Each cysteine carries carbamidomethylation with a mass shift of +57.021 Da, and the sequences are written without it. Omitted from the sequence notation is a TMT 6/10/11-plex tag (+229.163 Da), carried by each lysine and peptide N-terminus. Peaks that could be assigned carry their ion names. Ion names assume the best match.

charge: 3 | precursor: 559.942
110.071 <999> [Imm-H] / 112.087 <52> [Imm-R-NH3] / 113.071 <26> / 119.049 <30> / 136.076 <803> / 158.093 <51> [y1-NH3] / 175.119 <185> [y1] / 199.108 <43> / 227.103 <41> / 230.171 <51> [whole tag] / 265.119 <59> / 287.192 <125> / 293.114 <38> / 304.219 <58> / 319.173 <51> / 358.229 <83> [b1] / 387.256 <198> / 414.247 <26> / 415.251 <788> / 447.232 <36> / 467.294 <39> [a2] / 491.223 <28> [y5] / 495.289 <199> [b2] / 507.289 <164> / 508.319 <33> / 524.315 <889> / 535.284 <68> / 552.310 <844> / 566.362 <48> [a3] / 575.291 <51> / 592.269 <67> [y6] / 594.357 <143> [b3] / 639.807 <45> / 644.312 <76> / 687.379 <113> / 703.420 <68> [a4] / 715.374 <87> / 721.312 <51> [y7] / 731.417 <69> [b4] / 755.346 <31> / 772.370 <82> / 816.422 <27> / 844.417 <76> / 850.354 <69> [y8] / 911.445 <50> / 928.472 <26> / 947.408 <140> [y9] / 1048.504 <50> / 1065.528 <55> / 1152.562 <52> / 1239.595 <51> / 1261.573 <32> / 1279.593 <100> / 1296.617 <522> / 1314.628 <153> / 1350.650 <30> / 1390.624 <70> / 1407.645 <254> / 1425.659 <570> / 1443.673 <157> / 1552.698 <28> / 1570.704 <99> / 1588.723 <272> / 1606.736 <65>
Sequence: QHVHPEETGGSDR, probability 0.99
Mods: only the fixed ones
Calculated monoisotopic mass: 1676.8070 Da
Intensity explained: 24%
Protein match: Ribonuclease 4 (RNASE4, P34096)
Residues: 39-51
Precursor neutral mass: 1676.804 Da
Order not fixed by the main ion series: G9-D12

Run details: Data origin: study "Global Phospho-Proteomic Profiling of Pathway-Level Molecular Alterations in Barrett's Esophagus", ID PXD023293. The biological material was derived from Homo sapiens. Recorded for this sample: material: esophageal biopsy; multiplexed: Barrett's esophagus, paired adjacent normal and non-Barrett's control biopsies. Digestion enzyme: trypsin. The data come from Q Exactive HF-X. Fragments with a clear isotope pattern were recalculated as singly charged ions.